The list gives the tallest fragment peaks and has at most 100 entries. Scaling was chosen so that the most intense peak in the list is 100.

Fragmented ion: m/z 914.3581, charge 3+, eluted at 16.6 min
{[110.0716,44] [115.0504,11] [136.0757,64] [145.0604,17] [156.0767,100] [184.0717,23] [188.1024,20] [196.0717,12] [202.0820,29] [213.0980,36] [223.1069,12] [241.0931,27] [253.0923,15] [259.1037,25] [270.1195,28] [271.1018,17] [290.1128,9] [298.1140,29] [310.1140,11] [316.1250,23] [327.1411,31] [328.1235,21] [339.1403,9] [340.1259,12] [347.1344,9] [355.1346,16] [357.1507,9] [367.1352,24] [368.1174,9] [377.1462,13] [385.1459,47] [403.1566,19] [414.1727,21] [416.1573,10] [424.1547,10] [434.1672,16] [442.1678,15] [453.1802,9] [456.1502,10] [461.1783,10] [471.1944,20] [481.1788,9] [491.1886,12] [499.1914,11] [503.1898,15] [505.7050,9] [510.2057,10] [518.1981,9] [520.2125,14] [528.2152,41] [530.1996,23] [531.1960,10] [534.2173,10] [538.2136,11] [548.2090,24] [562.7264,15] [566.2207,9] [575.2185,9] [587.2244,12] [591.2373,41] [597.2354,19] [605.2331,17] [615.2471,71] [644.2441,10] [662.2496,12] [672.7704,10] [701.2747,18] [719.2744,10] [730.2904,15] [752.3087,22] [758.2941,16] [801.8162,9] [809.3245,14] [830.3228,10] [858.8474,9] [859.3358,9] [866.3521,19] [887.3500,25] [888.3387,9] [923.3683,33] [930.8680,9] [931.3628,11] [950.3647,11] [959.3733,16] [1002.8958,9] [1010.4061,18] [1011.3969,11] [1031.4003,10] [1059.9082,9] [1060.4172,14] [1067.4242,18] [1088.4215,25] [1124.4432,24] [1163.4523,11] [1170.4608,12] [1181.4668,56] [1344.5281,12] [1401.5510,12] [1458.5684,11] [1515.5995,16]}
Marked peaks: 110.07 -> immonium H, 115.05 -> b2, 136.08 -> immonium Y, 145.06 -> internal-GS, 156.08 -> y1, 184.07 -> b3-H2O, 202.08 -> b3, 213.10 -> y2, 241.09 -> b4-H2O, 259.10 -> b4, 270.12 -> y3, 298.11 -> b5-H2O, 316.13 -> b5, 327.14 -> y4, 339.14 -> internal-GGHS, 385.15 -> b6-H2O, 403.16 -> b6, 414.17 -> y5, 453.18 -> y6-H2O, 471.19 -> y6, 505.71 -> y13(2+), 510.21 -> y7-H2O, 528.22 -> y7, 534.22 -> y14(2+), 548.21 -> b7-H2O, 562.73 -> y15(2+), 566.22 -> b7, 591.24 -> y16(2+), 597.24 -> y8-H2O, 605.23 -> b8-H2O, 615.25 -> y8, 662.25 -> b9-H2O, 672.77 -> y17(2+), 701.27 -> y18(2+), 719.27 -> b10-H2O, 752.31 -> y9, 758.29 -> y20(2+), 801.82 -> y21(2+), 809.32 -> y10, 830.32 -> y22(2+), 858.85 -> y23(2+), 866.35 -> y11, 887.35 -> y24(2+), 923.37 -> y12, 930.87 -> y25(2+), 931.36 -> y25(2+) 13C, 950.36 -> b13-H2O, 959.37 -> y26(2+), 1002.90 -> y27(2+), 1010.41 -> y13, 1031.40 -> y28(2+), 1059.91 -> y29(2+), 1060.42 -> y29(2+) 13C, 1067.42 -> y14, 1088.42 -> y30(2+), 1124.44 -> y15, 1163.45 -> y16-H2O, 1181.47 -> y16, 1344.53 -> y17, 1401.55 -> y18, 1458.57 -> y19, 1515.60 -> y20
Putative IDs:
1. GGSGGSYGGGSGSGGGSGGGYGGGSGGGHSGGSGGGH [99%]
Modified residues: none | Elemental formula: C104H149N41O48 | Theoretical neutral mass: 2740.0479 Da | Precursor error: +1.7 ppm | Share of listed intensity explained: 74% | Protein match: Keratin, type I cytoskeletal 9 (KRT9, P35527)

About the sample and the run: Taxon: Homo sapiens. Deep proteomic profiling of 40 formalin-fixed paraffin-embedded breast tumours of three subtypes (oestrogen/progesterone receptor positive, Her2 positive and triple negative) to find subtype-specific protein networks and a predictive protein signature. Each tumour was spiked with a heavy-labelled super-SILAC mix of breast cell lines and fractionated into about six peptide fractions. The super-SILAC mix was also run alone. Conditions of this sample: material: breast tumour tissue (FFPE) spiked with super-SILAC mix. The fragmentation method was HCD.